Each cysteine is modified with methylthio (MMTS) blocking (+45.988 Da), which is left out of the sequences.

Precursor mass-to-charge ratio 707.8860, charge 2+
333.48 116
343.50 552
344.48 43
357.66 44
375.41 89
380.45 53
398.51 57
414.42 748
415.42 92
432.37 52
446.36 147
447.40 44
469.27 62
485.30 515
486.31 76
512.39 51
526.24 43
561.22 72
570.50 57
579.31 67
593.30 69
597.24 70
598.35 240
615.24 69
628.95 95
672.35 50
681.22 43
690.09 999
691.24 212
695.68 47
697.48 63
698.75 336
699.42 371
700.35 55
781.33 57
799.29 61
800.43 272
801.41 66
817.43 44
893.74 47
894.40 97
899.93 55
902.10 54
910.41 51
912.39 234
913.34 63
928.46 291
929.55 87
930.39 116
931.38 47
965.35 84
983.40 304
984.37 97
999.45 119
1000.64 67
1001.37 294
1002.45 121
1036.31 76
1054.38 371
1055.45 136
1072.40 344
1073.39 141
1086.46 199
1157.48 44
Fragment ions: y3 = 343.50 | y4 = 414.42 | y4 13C = 415.42 | b6-H2O = 469.27 | y5 = 485.30 | y5 13C = 486.31 | y12^2+ = 579.31 | b7-H2O = 597.24 | y6 = 598.35 | b7 = 615.24 | y13^2+ = 628.95 | y14^2+ = 672.35 | y7-H2O = 681.22 | precursor-H2O^2+ = 698.75 | y7 = 699.42 | y7 13C = 700.35 | b9-H2O = 799.29 | y8 = 800.43 | y8 13C = 801.41 | b9 = 817.43 | y9-H2O = 910.41 | b10-H2O = 912.39 | y9 = 928.46 | y9 13C = 929.55 | b10 = 930.39 | b10 13C = 931.38 | b11-H2O = 983.40 | b11-H2O 13C = 984.37 | y10 = 999.45 | y10 13C = 1000.64 | b11 = 1001.37 | b11 13C = 1002.45 | b12-H2O = 1054.38 | b12 = 1072.40 | b12 13C = 1073.39 | y11 = 1086.46 | y12 = 1157.48
Possible sequences:
1) ASVASAQTTIAAPAR | confident, 99%
Molecular formula: C59H103N19O21; Theoretical neutral mass: 1413.7576 Da; Precursor mass error: -0.1 ppm; Bonds covered: 12 of 14; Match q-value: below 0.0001; Organism: Bemisia tabaci; Observed mass: 1413.757 Da; Order taken from the database: P13-R15

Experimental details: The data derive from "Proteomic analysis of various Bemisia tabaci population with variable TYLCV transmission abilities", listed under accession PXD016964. The analysed material came from Bemisia tabaci. Experimental condition: material: whole adult insects; medium: cotton seedlings. Digestion: trypsin. Source instrument: LTQ Orbitrap Velos. Fragment m/z values are accurate only to about 0.5.